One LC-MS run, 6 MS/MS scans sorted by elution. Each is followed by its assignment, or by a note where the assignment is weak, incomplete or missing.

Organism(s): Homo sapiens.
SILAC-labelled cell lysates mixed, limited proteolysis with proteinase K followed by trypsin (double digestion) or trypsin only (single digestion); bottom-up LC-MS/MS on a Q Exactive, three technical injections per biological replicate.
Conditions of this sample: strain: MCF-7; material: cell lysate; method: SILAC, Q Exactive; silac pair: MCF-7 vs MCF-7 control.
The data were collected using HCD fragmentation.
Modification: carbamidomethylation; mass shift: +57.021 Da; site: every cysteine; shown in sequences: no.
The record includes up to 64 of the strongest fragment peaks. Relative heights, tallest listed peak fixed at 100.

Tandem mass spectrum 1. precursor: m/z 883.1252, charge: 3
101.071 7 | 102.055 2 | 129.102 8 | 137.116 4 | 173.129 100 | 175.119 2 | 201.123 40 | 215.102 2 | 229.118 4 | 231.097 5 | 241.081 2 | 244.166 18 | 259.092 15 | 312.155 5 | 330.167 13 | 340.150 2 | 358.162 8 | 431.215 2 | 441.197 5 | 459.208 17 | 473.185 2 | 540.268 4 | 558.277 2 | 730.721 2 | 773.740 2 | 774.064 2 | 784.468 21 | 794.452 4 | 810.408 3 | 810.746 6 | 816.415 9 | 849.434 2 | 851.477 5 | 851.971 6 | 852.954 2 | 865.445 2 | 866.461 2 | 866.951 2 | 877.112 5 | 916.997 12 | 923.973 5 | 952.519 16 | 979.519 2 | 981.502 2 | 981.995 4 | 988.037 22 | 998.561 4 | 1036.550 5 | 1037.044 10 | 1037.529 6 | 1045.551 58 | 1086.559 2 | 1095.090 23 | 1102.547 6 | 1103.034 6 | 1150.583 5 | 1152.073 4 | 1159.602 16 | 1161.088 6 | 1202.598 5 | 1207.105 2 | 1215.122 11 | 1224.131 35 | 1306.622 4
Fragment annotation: y2 (244.17); y7 (784.47); y9 (998.56); y14++ (794.45); y15++ (851.48); y16++ (917.00); y17++ (952.52); y18++ (988.04); y19++ (1045.55); y20++ (1095.09); y21++ (1159.60); y22++ (1224.13); y22+++ (816.42); b2 (201.12); b3 (330.17); b4 (459.21); b5 (558.28); b22++ (1202.60); y1-H2O (129.10); y18-NH3++ (979.52); y19-H2O++ (1036.55); y19-NH3++ (1037.04); y20-NH3++ (1086.56); y22-H2O++ (1215.12); b3-H2O (312.16); b4-H2O (441.20); b5-H2O (540.27); a2 (173.13); a4 (431.22); parent-H2O+++ (877.11); internal VD (215.10); internal VE (229.12); internal EE-CO (231.10); internal EE-H2O (241.08); internal EE (259.09); internal VEE-H2O (340.15); internal VEE (358.16); internal EEVD (473.19); immonium E (102.06)
Peptide: TVEEVDAAMNARPHKVDGRVVEPK
ID confidence: 0.99
Measured neutral mass: 2646.354 Da | Order taken from the database: T1-V2, A11-K15, V16-D17, G18-E22, P23-K24

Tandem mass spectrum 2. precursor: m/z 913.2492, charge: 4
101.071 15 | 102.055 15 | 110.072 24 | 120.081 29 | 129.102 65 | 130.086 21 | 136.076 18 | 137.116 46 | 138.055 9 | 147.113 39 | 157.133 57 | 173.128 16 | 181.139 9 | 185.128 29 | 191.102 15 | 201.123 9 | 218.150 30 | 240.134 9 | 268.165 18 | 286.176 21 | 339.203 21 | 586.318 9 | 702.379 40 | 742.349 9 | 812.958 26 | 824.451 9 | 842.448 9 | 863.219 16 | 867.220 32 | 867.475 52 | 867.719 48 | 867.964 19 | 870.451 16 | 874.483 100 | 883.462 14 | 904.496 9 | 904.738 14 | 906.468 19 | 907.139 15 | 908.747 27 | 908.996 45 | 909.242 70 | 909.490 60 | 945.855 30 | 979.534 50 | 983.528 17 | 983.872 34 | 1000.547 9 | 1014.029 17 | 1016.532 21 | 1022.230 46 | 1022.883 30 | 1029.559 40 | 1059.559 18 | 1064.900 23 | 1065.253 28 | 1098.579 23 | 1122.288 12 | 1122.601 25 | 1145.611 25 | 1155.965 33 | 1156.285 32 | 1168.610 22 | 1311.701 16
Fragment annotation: y1 (147.11); y2 (218.15); y8 (702.38); y17++ (812.96); y26+++ (874.48); y29+++ (979.53); y30+++ (1022.23); y31+++ (1064.90); y32+++ (1098.58); y33+++ (1122.29); y34+++ (1155.97); y34++++ (867.22); b2 (185.13); b3 (286.18); b6 (586.32); b10 (1029.56); b27+++ (945.86); b28+++ (983.53); b35+++ (1168.61); y1-H2O (129.10); y1-NH3 (130.09); y2-NH3 (201.12); b3-H2O (268.17); b4-H2O (339.20); a2 (157.13); parent-H2O++++ (908.75); parent-NH3++++ (909.00); immonium Q (101.07); y34++++ 13C (867.48); y34++++ 13C2 (867.72); y34++++ 13C3 (867.96); parent-NH3++++ 13C (909.24); parent-NH3++++ 13C2 (909.49)
Peptide: AITATQKTVDGPSGKLWRDGRGALQNIIPASTGAAK
ID confidence: 0.90
Measured neutral mass: 3648.968 Da | Order taken from the database: A1-I2, T8-D10, G11-D19, G20-I27, P29-A34

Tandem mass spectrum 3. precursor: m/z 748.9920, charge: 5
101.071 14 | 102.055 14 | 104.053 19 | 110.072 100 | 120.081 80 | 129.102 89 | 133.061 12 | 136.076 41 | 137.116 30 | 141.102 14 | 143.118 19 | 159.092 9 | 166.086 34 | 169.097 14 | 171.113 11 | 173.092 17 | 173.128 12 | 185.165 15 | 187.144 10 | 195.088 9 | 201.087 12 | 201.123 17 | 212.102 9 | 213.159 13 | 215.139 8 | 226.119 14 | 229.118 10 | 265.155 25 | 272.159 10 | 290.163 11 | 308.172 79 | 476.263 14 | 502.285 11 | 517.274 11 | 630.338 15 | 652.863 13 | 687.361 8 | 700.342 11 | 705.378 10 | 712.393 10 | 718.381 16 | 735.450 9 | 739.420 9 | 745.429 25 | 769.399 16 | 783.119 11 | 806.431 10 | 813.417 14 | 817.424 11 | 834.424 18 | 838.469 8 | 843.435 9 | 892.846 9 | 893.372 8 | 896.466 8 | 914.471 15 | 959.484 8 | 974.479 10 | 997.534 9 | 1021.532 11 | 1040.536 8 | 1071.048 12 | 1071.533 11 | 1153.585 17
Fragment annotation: y1 (166.09); y2 (265.16); y6 (712.39); y8++ (502.29); y14++ (817.42); y20++ (1153.59); y20+++ (769.40); b2 (171.11); b3 (308.17); b5 (476.26); b7 (687.36); b8 (834.42); b10++ (517.27); b13++ (652.86); b14++ (718.38); b3-H2O (290.16); a2 (143.12); a8 (806.43); internal PA-CO (141.10); internal PA (169.10); internal AT (173.09); internal IS-CO (173.13); internal GH (195.09); internal IS (201.12); internal PN (212.10); internal DI (229.12); internal TAV (272.16); immonium Q (101.07); immonium M (104.05); immonium H (110.07); immonium F (120.08); immonium Y (136.08)
Peptide: IGHPAPNFKATAVMPDGQFKDISLSDYKGKYVVF
ID confidence: 0.90
Measured neutral mass: 3739.924 Da | Order taken from the database: I1-G2, P4-A5, P6-N7, K9-A10, T11-V13, P15-K20, D21-D26, Y27-K28, G29-V32

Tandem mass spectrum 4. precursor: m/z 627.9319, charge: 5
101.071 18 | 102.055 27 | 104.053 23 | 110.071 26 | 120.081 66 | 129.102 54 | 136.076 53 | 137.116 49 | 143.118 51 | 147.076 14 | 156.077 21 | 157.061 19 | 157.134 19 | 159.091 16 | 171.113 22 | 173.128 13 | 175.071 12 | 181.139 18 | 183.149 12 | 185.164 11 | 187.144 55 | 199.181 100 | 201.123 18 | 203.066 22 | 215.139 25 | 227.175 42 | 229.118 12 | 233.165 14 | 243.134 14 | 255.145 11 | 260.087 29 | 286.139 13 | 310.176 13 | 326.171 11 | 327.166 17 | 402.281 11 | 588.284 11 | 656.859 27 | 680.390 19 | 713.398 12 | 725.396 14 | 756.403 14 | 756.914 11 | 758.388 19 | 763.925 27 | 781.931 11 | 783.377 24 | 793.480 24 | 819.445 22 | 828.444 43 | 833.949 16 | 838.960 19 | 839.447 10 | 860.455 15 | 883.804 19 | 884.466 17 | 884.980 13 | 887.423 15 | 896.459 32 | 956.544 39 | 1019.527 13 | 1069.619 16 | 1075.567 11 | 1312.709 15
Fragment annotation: y3 (402.28); y12++ (725.40); y13++ (781.93); y14++ (838.96); y18++ (1075.57); y23+++ (883.80); b2 (203.07); b3 (260.09); a2 (175.07); immonium Q (101.07); immonium E (102.06); immonium M (104.05); immonium Y (136.08)
Peptide: SDGLLAGNEKLTMQNLNDRLASYLDKVR picked at isotope +1
ID confidence: 0.75
Runners-up: SDGLLAGNEKLTMQN[Deamidated]LNDRLASYLDKVR 0.05; something unlisted 0.20
Measured neutral mass: 3134.623 Da (M+1 peak)

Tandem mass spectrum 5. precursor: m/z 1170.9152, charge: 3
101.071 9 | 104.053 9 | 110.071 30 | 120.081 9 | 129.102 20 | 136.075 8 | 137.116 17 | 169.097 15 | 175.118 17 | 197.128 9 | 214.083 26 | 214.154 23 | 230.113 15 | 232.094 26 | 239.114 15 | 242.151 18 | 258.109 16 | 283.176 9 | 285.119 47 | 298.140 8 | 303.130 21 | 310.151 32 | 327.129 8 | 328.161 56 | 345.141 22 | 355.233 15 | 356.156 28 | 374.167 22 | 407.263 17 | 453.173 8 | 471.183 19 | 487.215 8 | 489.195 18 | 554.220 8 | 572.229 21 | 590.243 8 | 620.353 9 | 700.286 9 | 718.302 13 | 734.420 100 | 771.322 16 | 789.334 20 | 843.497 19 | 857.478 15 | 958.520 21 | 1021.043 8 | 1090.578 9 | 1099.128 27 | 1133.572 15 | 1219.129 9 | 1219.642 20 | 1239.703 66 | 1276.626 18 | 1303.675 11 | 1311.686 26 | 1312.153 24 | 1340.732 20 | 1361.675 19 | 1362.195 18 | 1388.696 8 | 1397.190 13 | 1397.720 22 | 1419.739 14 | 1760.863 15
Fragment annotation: y3 (328.16); y7 (734.42); y10 (1090.58); y11 (1219.64); y13 (1419.74); y16 (1760.86); y22++ (1219.13); y23++ (1276.63); y24++ (1312.15); y25++ (1361.68); y26++ (1397.19); b3 (232.09); b4 (303.13); b5 (374.17); b6 (489.20); b7 (590.24); b8 (718.30); b9 (789.33); y3-H2O (310.15); y26-NH3++ (1388.70); b3-H2O (214.08); b4-H2O (285.12); b5-H2O (356.16); b6-H2O (471.18); b7-H2O (572.23); b8-H2O (700.29); b9-H2O (771.32); internal TQ (230.11); internal HT (239.11); internal AVA (242.15); internal AAD (258.11); internal DTQ-H2O (327.13); internal DTQ (345.14); internal PPLV (407.26); immonium Q (101.07); immonium H (110.07); immonium F (120.08); immonium Y (136.08)
Peptide: SGSAADTQAVADAVTYQ[Deamidated]LGFHSIELNEPPLVHTA
ID confidence: 0.55
Runners-up: SGSAADTQAVADAVTYQLGFHSIELNEPPLVHTA picked at isotope +1 0.35
Either deamidation, or the instrument picked a heavier isotope.
Measured neutral mass: 3509.724 Da

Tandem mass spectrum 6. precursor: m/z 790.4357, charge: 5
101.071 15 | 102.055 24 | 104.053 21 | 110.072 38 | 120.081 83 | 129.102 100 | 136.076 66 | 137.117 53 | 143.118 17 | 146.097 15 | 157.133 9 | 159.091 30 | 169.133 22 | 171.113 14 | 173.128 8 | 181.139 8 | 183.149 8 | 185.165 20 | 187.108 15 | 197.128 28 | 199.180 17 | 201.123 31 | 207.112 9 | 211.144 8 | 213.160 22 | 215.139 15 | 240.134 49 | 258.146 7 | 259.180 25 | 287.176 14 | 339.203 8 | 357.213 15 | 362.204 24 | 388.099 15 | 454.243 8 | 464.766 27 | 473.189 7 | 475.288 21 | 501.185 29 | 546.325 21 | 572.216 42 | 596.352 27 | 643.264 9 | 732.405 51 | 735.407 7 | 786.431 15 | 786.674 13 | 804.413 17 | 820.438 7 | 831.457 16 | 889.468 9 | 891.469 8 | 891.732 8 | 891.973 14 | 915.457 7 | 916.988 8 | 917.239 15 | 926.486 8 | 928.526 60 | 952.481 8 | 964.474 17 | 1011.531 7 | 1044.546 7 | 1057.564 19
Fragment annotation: y4 (362.20); y5 (475.29); y6 (546.33); y9 (928.53); y9++ (464.77); y10 (1057.56); b2 (258.15); b3 (357.21); y1-H2O (129.10); y2-NH3 (187.11); y3-H2O (287.18); b2-H2O (240.13); b3-H2O (339.20); b13-H2O++ (735.41); a1 (102.06); internal IG-CO (143.12); internal PV-CO (169.13); internal IG (171.11); internal VI-CO (185.17); internal PV (197.13); internal VI (213.16); internal PVWA (454.24); immonium Q (101.07); immonium F (120.08); immonium Y (136.08); immonium W (159.09)
Peptide: EKVVFEQTKVIADNVKDWSKVVLAYEPVWAIGTGK picked at isotope +1
ID confidence: 0.85
Runners-up: something unlisted 0.15
Measured neutral mass: 3947.142 Da (M+1 peak) | Order taken from the database: E1-K2, V4-Y25, P27-W29, G32-K35